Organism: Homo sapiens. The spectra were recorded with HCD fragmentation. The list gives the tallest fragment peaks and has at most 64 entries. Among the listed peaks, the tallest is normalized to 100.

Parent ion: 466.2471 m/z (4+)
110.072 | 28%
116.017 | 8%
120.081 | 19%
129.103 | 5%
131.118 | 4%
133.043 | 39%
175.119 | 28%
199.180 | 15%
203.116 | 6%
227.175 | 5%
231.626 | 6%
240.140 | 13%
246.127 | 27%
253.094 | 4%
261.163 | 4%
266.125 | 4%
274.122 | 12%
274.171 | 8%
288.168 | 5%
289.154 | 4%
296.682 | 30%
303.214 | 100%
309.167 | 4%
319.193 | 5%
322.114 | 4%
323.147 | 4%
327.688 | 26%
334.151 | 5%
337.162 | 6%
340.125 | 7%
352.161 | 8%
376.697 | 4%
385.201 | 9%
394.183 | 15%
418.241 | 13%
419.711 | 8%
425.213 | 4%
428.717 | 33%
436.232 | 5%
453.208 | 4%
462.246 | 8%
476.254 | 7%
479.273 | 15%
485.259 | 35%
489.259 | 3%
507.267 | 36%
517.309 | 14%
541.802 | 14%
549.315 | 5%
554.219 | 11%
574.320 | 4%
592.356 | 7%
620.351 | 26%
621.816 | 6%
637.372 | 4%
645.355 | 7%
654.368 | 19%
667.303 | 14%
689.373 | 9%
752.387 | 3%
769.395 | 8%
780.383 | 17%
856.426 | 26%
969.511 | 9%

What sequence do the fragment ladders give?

The precursor m/z of 466.2471 at charge 4+ translates to a neutral mass of 1860.959 Da.

y ladder (C-terminus first), start = water + proton (19.018):
y1 175.119: +156.101 = R
y2 303.214: +128.095 = K
y3 418.241: +115.027 = D
y4 517.309: +99.068 = V
y5 654.368: +137.059 = H
y6 769.395: +115.027 = D
y7 856.426: +87.031 = S
y8 969.511: +113.085 = L/I
Difference between MH+ and the last y ion: 892.46 = residues left unassigned

Series: b; read from: N-terminus; start: a proton (1.007):
b(n) 337.162: +336.155 = residues left unassigned
b(n) 394.183: +57.021 = G
b(n) 507.267: +113.084 = L/I
b(n) 620.351: +113.084 = L/I
b(n) 780.383: +160.032 = C(+57.02)

The complement of y 969.511 lies 113.08 from b 780.383: L/I

That gives {336.155}GLLC[+57.0215]LLSDHVDKR; these steps do not settle the rest. Leu and Ile weigh the same, so both are written L.

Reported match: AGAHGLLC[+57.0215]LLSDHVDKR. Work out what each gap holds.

Gap 336.155 -> AGAH (336.155)
Total: 1860.963 Da calculated, 1860.959 Da from the precursor.

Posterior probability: 99%
Peak annotations: H immonium 110.072; C(cam) immonium 133.043; y1 175.119; LL-CO internal 199.180; LL internal 227.175; LC[+57.0215]-CO internal 246.127; DH internal 253.094; GAH internal 266.125; LC[+57.0215] internal 274.122; y2 303.214; a4 309.167; SDH-H2O internal 322.114; GAHG internal 323.147; y5²⁺ 327.688; b4 337.162; SDH internal 340.125; DHV internal 352.161; y6²⁺ 385.201; b5 394.183; y3 418.241; y7-H2O²⁺ 419.711; y7²⁺ 428.717; LSDH internal 453.208; y8-H2O²⁺ 476.254; a6 479.273; y8²⁺ 485.259; b6-H2O 489.259; b6 507.267; y4 517.309; y9²⁺ 541.802; a7 592.356; b7 620.351; y10²⁺ 621.816; y5 654.368; a8 752.387; y6 769.395; b8 780.383; y7 856.426; y8 969.511